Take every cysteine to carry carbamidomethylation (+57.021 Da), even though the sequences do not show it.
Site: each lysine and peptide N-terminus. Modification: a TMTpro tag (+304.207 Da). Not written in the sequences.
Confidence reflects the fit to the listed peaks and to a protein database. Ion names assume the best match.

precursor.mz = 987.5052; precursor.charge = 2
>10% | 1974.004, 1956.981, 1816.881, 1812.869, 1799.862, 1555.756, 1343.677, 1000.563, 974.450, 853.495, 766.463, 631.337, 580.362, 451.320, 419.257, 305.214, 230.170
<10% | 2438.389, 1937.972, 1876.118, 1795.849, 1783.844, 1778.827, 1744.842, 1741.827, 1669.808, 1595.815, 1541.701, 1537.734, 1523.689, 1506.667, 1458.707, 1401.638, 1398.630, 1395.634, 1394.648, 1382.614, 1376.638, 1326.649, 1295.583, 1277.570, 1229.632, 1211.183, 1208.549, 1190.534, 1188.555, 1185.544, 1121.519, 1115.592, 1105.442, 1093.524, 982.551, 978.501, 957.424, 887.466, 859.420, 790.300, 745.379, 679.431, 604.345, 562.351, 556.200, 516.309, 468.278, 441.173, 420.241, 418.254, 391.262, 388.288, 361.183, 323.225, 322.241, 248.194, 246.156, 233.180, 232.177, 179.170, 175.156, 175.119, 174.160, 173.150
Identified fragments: 1974.004 = parent | 419.257 = b1 | 1555.756 = y11 | 451.320 = y1 | 580.362 = y2 | 1000.563 = y6 | 974.450 = b6 | 631.337 = b3 | 853.495 = y5 | 305.214 = whole tag | 1343.677 = y9 | 766.463 = y4 | 391.262 = a1 | 679.431 = y3 | 1121.519 = b7 | 1523.689 = b11 | 1208.549 = b8 | 1115.592 = y7 | 978.501 = parent-18^2+ | 1376.638 = b10-18 | 1537.734 = y11-18 | 1277.570 = b9-18 | 1295.583 = b9 | 859.420 = b5 | 1229.632 = y8 | 745.379 = b4 | 1394.648 = b10 | 556.200 = int(PDNND) | 516.309 = b2 | 1093.524 = a7 | 1190.534 = b8-18 | 562.351 = y2-18 | 1458.707 = y10 | 957.424 = b6-17 | 1326.649 = y9-17 | 441.173 = int(PDNN) | 1506.667 = b11-17 | 982.551 = y6-18
Suggested sequence: NPDNNDFSSVEK (99%)
Chemical formula: C72[13C]14H134N18[15N]4O30 | Error: -1.5 ppm | Bonds covered: 11 of 11 | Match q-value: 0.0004 | Protein match: Junctophilin-1-like (LOC103064632, A0A9F2R713) | Protein positions: 258-269 | Order not fixed by the main ion series: none

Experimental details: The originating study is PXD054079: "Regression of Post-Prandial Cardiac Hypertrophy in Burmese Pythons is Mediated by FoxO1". The sample material stems from Python bivittatus. The digest was prepared with trypsin. The mass spectrometer used for acquisition was Q Exactive HF-X. Multiply charged fragments may be listed at their singly charged m/z, since the data were charge-deconvoluted.